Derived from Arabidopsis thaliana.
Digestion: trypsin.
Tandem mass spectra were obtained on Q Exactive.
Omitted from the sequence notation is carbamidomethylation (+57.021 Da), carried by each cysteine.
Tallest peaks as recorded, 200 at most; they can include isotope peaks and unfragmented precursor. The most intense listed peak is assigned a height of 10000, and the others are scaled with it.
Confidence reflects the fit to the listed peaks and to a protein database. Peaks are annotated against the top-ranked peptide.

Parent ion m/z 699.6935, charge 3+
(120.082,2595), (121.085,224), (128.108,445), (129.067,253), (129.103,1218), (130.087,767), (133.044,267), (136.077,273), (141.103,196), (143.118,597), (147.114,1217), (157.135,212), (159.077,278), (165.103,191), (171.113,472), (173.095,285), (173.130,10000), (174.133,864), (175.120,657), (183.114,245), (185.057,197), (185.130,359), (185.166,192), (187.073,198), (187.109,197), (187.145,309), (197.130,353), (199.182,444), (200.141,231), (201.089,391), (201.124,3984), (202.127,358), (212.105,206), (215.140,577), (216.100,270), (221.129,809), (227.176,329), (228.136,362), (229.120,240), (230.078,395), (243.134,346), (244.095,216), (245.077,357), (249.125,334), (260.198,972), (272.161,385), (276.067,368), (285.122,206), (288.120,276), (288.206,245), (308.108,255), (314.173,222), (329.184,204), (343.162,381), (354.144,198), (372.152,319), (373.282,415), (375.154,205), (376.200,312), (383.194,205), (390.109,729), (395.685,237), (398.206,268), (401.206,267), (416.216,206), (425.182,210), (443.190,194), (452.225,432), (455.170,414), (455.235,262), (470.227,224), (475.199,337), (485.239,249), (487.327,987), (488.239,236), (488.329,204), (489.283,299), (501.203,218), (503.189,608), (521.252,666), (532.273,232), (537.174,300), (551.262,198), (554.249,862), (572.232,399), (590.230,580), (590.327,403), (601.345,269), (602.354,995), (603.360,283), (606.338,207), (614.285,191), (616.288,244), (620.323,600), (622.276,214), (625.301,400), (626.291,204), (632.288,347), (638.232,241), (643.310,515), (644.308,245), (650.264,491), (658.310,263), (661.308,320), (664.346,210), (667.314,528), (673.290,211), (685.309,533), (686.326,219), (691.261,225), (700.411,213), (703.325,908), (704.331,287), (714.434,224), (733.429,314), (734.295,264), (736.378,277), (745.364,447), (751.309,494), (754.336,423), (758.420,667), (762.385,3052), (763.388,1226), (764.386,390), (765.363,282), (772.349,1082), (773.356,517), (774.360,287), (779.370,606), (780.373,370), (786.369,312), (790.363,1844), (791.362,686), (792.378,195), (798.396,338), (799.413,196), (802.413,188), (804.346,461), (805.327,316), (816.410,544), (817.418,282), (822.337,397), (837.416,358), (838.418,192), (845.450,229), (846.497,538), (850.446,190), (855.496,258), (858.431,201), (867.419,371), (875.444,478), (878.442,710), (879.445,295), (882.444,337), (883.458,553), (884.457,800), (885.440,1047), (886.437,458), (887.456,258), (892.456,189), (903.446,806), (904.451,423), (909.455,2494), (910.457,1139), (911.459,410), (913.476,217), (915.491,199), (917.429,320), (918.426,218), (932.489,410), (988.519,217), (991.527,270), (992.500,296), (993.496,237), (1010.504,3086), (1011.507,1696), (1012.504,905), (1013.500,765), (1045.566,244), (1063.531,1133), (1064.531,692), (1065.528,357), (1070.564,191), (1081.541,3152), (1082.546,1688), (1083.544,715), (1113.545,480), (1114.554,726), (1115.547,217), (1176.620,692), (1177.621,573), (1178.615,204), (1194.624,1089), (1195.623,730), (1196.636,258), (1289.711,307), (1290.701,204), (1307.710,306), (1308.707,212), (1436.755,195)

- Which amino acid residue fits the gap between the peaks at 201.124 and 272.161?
  The two peaks differ by 71.037; this matches alanine (A), residue mass 71.037.

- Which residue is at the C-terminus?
  Residue: lysine (K).

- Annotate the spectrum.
  147.114 is y1 +K; 260.198 is y2 +L; 373.282 is y3 +I; 187.145 is y3 2+; 487.327 is y4 +N; 602.354 is y5 +D; 762.385 is y6 +C; 909.455 is y7 +F; 455.235 is y7 2+; 1010.504 is y8 +T; 1081.541 is y9 +A; 1194.624 is y10 +L; 1307.710 is y11 +L; 1436.755 is y12 +E; 201.124 is b2 +TV; 272.161 is b3 +A; 329.184 is b4 +G; 416.216 is b5 +S; 790.363 is b9; 903.446 is b10 +L; 129.103 is y1-H2O; 130.087 is y1-NH3; 745.364 is y6-NH3; 992.500 is y8-H2O; 1063.531 is y9-H2O; 532.273 is y9-H2O 2+; 1176.620 is y10-H2O; 183.114 is b2-H2O; 398.206 is b5-H2O; 485.239 is b6-H2O; 643.310 is b8-H2O; 772.349 is b9-H2O; 885.440 is b10-H2O; 173.130 is a2; 129.067 is AG internal; 143.118 is VA-CO internal; 157.135 is LA-CO internal; 159.077 is SA internal; 171.113 is VA internal; 185.130 is LA internal; 199.182 is LL-CO internal; 200.141 is NI-CO internal; 201.089 is AE internal; 215.140 is EL-CO internal; 216.100 is AGS internal; 221.129 is TF-CO internal; 227.176 is LL internal; 228.136 is NI internal; 230.078 is DN internal; 243.134 is EL internal; 249.125 is TF internal; 276.067 is CD internal; 288.120 is SAE internal; 308.108 is FC internal; 314.173 is AEL internal; 343.162 is DNI internal; 375.154 is SSAE internal; 390.109 is CDN internal; 401.206 is SAEL internal; 120.082 is immonium F; 133.044 is immonium C(cam); 121.085 is immonium F M+1; 174.133 is a2 M+1; 202.127 is b2 M+1; 488.329 is y4 M+1; 603.360 is y5 M+1; 644.308 is b8-H2O M+1; 763.388 is y6 M+1; 764.386 is y6 M+2; 773.356 is b9-H2O M+1; 774.360 is b9-H2O M+2; 791.362 is b9 M+1; 886.437 is b10-H2O M+1; 904.451 is b10 M+1; 910.457 is y7 M+1; 911.459 is y7 M+2; 993.496 is y8-H2O M+1; 1011.507 is y8 M+1; 1012.504 is y8 M+2; 1013.500 is y8 M+3; 1064.531 is y9-H2O M+1; 1065.528 is y9-H2O M+2; 1082.546 is y9 M+1; 1083.544 is y9 M+2; 1177.621 is y10-H2O M+1; 1178.615 is y10-H2O M+2; 1195.623 is y10 M+1; 1196.636 is y10 M+2; 1308.707 is y11 M+1

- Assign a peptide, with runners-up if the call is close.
  1. TVAGSSSAELLATFCDNILK	99%

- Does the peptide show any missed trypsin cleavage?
  None.